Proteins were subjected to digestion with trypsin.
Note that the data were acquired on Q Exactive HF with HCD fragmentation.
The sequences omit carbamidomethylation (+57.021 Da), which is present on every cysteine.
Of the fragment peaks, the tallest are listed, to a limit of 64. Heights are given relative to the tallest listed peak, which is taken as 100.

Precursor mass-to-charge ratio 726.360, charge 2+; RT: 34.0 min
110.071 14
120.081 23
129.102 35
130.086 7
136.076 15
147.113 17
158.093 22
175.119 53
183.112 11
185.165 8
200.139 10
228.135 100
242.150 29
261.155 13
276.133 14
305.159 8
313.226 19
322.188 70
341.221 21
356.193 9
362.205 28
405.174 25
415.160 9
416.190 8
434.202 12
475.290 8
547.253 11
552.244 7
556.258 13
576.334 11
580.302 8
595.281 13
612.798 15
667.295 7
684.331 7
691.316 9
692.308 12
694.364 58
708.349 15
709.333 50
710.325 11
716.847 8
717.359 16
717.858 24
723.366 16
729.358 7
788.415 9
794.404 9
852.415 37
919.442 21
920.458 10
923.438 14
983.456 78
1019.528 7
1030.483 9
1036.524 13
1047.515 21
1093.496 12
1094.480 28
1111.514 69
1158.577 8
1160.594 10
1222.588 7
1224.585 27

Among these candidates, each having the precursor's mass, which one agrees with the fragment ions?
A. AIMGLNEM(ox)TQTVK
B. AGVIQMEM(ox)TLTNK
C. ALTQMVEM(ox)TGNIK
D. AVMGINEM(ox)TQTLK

Answer: B, AGVIQMEM(ox)TLTNK. Matching b and y ions: 6 for A, 15 for B, 1 for C and 1 for D.

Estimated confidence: high, 90%
Fragment assignments: 129.102 is y1-18, 130.086 is y1-17, 147.113 is y1, 200.139 is a3, 228.135 is b3, 242.150 is int(IQ), 261.155 is y2, 313.226 is a4, 341.221 is b4, 362.205 is y3, 475.290 is y4, 547.253 is y9-18^2, 556.258 is y9^2, 576.334 is y5, 612.798 is y10^2, 694.364 is parent-64^2, 717.359 is parent-18^2, 717.858 is parent-17^2, 723.366 is y6, 729.358 is b7, 788.415 is y7-64, 852.415 is y7, 983.456 is y8, 1047.515 is y9-64, 1093.496 is y9-18, 1094.480 is y9-17, 1111.514 is y9, 1160.594 is y10-64, 1224.585 is y10